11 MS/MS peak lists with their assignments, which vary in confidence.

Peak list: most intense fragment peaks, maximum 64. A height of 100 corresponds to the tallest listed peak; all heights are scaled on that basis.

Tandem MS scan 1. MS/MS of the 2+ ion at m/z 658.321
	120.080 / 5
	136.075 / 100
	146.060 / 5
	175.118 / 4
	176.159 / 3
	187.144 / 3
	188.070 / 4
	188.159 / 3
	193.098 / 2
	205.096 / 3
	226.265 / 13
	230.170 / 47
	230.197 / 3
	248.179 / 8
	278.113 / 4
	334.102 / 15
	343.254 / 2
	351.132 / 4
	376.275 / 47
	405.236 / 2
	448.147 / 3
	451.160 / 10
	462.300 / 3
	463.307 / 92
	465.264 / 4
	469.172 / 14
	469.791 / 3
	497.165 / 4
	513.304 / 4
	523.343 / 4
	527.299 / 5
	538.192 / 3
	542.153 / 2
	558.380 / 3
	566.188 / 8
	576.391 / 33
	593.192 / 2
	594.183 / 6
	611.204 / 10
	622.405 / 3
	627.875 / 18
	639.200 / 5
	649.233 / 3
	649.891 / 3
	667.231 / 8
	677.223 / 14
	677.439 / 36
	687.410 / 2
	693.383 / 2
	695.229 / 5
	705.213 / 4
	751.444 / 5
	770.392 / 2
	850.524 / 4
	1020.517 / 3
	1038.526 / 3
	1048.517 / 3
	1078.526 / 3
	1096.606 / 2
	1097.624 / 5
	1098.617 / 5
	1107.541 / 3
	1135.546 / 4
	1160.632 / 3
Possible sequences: no confident match

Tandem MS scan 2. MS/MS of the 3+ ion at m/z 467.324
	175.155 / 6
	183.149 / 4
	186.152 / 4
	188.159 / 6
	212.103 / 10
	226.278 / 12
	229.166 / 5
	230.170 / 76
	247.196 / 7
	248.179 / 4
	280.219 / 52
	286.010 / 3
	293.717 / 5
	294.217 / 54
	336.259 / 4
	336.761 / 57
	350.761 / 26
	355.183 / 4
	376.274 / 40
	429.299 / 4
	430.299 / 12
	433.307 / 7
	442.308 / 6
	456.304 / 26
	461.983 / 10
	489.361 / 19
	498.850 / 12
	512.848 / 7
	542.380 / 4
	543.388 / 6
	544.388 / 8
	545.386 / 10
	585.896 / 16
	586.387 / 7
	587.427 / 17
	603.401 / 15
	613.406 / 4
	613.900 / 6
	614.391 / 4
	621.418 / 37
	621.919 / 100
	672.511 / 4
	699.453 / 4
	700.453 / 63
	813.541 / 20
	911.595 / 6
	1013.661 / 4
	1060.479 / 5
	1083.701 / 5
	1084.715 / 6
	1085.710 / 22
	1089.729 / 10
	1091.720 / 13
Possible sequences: unknown

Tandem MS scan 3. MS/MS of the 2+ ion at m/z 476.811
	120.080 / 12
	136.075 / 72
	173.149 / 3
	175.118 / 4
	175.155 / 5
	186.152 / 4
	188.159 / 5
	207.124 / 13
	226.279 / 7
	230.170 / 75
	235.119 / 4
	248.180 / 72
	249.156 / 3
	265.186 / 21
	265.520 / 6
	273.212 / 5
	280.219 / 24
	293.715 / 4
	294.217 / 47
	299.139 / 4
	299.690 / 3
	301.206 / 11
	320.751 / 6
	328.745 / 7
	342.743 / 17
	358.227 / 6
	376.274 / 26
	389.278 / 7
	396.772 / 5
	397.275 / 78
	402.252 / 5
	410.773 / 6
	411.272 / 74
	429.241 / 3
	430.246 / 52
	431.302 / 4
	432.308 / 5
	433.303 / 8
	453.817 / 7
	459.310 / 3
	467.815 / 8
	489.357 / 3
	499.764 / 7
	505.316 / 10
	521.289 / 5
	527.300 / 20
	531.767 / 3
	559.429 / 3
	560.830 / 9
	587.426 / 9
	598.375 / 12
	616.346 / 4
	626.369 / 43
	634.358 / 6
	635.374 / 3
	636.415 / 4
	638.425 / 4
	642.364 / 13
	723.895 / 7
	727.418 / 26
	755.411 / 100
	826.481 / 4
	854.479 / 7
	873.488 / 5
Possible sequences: no reliable match

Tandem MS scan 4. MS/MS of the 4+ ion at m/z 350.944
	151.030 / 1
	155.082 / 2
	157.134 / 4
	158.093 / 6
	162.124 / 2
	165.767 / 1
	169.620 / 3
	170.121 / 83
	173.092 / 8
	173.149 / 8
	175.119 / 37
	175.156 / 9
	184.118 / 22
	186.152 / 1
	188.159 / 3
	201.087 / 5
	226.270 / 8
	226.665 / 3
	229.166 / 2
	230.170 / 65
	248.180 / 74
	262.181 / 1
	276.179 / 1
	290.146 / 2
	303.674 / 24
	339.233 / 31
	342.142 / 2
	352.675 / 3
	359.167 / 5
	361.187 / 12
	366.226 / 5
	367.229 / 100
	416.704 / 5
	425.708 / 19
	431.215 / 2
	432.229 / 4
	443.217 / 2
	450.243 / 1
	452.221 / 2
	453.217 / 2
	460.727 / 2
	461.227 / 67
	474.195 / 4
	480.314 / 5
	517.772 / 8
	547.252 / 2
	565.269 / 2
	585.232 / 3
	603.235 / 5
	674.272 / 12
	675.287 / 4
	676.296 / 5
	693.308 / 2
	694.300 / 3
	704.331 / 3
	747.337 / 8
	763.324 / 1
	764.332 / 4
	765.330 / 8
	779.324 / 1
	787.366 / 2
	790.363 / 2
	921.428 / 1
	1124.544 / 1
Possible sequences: unidentified

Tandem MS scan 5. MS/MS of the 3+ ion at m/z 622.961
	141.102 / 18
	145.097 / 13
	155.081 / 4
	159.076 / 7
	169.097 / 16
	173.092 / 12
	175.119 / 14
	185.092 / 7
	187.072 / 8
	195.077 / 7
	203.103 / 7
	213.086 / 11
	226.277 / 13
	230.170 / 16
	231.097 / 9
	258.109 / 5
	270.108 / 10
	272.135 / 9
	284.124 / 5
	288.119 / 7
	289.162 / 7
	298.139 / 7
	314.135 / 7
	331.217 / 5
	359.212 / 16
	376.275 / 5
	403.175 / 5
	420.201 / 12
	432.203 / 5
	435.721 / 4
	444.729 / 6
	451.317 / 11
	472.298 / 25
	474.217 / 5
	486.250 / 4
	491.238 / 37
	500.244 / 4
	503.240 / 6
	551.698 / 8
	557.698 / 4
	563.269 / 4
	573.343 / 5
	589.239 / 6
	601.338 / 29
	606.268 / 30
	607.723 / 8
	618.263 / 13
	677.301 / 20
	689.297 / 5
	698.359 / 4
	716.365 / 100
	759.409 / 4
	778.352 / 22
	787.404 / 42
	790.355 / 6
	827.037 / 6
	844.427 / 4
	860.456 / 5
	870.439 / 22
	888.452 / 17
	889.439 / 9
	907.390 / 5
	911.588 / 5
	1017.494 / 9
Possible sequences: none found

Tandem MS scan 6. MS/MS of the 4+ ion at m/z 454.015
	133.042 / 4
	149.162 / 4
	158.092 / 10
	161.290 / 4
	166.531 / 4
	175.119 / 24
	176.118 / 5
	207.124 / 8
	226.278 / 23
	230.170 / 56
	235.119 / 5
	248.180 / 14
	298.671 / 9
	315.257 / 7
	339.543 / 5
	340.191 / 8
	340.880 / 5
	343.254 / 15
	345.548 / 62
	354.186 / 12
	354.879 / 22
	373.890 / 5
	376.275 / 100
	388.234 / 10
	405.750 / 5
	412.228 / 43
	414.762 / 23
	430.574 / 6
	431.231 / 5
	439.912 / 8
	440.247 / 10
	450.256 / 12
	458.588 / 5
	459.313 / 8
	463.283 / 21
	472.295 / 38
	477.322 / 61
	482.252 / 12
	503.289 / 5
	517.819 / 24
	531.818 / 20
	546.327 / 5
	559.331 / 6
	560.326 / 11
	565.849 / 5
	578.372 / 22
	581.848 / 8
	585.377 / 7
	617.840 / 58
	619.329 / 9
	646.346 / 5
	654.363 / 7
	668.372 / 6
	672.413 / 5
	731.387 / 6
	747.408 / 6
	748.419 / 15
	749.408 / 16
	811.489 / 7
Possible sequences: unidentified

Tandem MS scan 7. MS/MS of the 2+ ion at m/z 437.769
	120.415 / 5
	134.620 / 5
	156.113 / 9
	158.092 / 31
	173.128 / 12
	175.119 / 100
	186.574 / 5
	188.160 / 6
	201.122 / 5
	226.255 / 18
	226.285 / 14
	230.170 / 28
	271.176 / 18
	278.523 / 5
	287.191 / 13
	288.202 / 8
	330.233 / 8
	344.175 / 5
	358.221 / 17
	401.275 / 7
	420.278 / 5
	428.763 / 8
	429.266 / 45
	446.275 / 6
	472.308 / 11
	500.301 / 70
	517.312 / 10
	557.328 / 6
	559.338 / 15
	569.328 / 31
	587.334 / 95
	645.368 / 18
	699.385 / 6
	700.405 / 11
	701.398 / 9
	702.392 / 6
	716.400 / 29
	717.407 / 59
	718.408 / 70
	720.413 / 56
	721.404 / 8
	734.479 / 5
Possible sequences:
* [+229.1629]-GAAASLR, probability 90%
Chemical formula: C34[13C]4H68N11[15N]O11 | Intensity explained: 58% | Bonds covered: 6 of 6 | Protein: Probable E3 ubiquitin-protein ligase IRF2BPL (IRF2BPL, Q9H1B7)
Assigned peaks: y1 175.119, y2 288.202, y4 446.275, y5 517.312, b1 287.191, b3 429.266, b4 500.301, b5 587.334, y1-NH3 158.092, y2-NH3 271.176, b5-H2O 569.328, a2 330.233, a3 401.275, a4 472.308, a5 559.338, p-H2O²⁺ 428.763, internal-SL-CO 173.128, internal-SL 201.122, tag ion 230.170

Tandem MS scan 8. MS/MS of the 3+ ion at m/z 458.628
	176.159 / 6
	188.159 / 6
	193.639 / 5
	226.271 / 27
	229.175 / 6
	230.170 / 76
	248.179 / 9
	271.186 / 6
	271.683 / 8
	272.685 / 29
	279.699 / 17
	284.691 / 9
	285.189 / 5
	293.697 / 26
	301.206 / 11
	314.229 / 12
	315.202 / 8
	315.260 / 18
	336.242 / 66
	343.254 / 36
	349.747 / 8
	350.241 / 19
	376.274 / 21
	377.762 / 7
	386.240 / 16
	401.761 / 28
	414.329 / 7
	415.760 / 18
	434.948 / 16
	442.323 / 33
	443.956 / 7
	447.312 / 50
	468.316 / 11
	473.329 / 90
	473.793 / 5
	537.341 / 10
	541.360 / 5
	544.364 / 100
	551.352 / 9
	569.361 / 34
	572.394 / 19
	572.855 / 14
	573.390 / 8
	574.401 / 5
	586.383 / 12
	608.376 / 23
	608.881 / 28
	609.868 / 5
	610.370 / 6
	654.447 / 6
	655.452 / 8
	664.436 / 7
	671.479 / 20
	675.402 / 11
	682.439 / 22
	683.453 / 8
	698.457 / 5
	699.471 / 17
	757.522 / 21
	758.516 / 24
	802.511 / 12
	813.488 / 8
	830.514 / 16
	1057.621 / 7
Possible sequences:
* [+229.1629]-ALRIM[+15.9949]APK[+229.1629], probability 35%
Assigned peaks: y1 376.274, y2 473.329, y3 544.364, y3²⁺ 272.685, y7²⁺ 537.341, b1 301.206, b5 830.514, b5²⁺ 415.760, b5-NH3 813.488, a5 802.511, tag ion 230.170

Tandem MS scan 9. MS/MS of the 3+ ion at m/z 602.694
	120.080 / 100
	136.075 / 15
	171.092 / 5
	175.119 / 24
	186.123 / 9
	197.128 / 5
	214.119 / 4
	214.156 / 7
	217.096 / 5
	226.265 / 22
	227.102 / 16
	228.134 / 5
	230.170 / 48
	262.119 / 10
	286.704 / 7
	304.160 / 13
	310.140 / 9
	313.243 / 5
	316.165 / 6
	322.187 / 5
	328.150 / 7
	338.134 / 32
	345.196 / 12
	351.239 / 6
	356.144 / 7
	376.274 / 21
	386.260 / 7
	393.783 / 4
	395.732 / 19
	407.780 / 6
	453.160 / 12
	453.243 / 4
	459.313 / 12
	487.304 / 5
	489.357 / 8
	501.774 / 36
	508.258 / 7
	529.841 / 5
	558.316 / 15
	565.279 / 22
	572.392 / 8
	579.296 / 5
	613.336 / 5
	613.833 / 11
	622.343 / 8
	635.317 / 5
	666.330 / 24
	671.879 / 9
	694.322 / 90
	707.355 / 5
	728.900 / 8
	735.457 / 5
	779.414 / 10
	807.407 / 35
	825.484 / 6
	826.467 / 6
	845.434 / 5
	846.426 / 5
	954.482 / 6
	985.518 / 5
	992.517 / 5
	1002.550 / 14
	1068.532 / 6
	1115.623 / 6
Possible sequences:
* [+229.1629]-NK[+229.1629]LPFLPSEFR, probability 60%
Assigned peaks: y1 175.119, y2 322.187, y5 635.317, y8 992.517, b2²⁺ 351.239, b3²⁺ 407.780, b5²⁺ 529.841, immonium F 120.080, tag ion 230.170

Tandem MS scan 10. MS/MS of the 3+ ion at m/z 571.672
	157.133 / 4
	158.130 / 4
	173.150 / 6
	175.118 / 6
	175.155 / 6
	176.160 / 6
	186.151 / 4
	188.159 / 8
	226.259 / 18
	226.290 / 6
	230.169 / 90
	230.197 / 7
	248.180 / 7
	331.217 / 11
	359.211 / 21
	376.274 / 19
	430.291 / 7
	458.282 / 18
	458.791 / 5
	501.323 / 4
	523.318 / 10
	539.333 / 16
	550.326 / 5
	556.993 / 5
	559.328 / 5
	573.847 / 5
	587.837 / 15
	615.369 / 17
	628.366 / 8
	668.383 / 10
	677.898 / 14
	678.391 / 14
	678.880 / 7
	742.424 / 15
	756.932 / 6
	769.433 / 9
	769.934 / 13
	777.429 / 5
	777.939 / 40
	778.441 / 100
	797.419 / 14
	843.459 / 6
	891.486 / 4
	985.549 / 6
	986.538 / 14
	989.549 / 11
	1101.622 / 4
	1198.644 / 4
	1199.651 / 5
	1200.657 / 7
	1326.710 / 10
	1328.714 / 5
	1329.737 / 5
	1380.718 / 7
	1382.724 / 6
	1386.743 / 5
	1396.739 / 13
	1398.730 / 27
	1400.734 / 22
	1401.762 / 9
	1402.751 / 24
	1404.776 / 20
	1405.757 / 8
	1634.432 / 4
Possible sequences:
* [+229.1629]-EVTK[+229.1629]EEYK[+229.1629], probability 98%
Chemical formula: C69[13C]12H132N13[15N]3O23 | Intensity explained: 32% | Bonds covered: 7 of 7 | Protein: PHD and RING finger domain-containing protein 1 (PHRF1, Q9P1Y6)
Assigned peaks: y1 376.274, y2 539.333, y3 668.383, y4 797.419, y6²⁺ 628.366, y7²⁺ 677.898, b1 359.211, b2 458.282, b3 559.328, b4²⁺ 458.791, b5²⁺ 523.318, b6²⁺ 587.837, a1 331.217, a2 430.291, tag ion 230.169

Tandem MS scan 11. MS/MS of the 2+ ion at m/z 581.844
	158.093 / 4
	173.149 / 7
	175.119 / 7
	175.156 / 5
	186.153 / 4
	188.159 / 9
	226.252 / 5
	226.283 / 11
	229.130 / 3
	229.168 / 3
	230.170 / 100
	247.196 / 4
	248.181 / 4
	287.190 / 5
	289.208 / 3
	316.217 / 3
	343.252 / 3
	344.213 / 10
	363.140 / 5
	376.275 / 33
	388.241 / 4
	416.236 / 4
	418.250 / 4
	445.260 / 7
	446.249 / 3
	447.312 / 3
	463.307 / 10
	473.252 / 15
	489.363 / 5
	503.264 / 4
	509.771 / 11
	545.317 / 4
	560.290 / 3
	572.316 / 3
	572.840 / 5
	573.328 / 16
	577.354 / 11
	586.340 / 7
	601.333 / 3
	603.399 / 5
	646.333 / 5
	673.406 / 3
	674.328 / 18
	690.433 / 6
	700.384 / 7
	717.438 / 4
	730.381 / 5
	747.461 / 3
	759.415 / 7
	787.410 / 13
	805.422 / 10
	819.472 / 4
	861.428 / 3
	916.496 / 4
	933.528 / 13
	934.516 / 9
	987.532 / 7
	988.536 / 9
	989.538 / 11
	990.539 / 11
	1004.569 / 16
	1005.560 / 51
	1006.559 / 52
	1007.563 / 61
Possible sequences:
* [+229.1629]-GESGNIK[+229.1629], probability 70%
Assigned peaks: y1 376.275, y2 489.363, y3 603.399, y5 747.461, b1 287.190, b2 416.236, b3 503.264, b4 560.290, b5 674.328, b6 787.410, a2 388.241, a5 646.333, a6 759.415, p-H2O²⁺ 572.840, p-NH3²⁺ 573.328, tag ion 230.170

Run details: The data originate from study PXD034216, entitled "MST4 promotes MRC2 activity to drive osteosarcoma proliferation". Organism: Homo sapiens. The sample was digested using trypsin. Spectra were acquired by HCD fragmentation; the instrument was Orbitrap Fusion.